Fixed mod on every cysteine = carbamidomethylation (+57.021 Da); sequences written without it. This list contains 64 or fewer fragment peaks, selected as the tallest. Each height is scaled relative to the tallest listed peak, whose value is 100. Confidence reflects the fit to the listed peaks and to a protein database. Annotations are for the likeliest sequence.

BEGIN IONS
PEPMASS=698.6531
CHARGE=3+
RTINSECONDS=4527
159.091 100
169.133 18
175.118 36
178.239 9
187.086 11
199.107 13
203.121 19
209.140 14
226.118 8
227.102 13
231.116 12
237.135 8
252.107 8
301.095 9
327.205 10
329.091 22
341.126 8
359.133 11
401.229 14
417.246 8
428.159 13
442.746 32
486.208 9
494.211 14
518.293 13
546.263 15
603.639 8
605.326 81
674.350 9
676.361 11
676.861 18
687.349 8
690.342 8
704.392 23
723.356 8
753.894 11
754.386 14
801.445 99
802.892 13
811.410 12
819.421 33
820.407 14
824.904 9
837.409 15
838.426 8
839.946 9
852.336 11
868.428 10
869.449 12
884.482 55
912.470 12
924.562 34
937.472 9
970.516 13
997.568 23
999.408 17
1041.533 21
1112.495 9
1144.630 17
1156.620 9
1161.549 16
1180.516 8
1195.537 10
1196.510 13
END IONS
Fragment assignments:
  175.118 y1+ +R
  417.246 y3+ +LE
  518.293 y4+ +T
  605.326 y5+ +S
  704.392 y6+ +V
  801.445 y7+ +P
  401.229 y7++
  690.342 y11++
  868.428 y14++ +NQN
  359.133 b3+ +DGW
  852.336 b7+
  999.408 b8+ +F
  1112.495 b9+ +I
  884.482 y8-H3PO4+
  442.746 y8-H3PO4++
  997.568 y9-H3PO4+
  1144.630 y10-H3PO4+
  802.892 y13-NH3++
  819.421 y14-H3PO4++
  912.470 y15-H3PO4++
  341.126 b3-H2O+
  1195.537 b10-H3PO4+
  252.107 internal NH
  486.208 internal GWNQ
  494.211 internal NQNH
  159.091 imm W
Putative peptide: DGWNQNHFIT[Phospho]PVSTLER
Probability: 0.99
Formula: C89H133N26O31P
Calculated mass: 2092.9368 Da
Error: +0.3 ppm
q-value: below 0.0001
Source protein: Plakophilin-4 (Pkp4, Q68FH0)
Protein positions: 1003-1019
Species: Mus musculus
Stretches of unproven order: D1-W3, N4-N6, L15-E16

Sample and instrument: Material from Mus musculus was analysed. The proteins were cleaved with trypsin. Tandem mass spectra were obtained on Orbitrap Fusion Lumos by means of HCD fragmentation.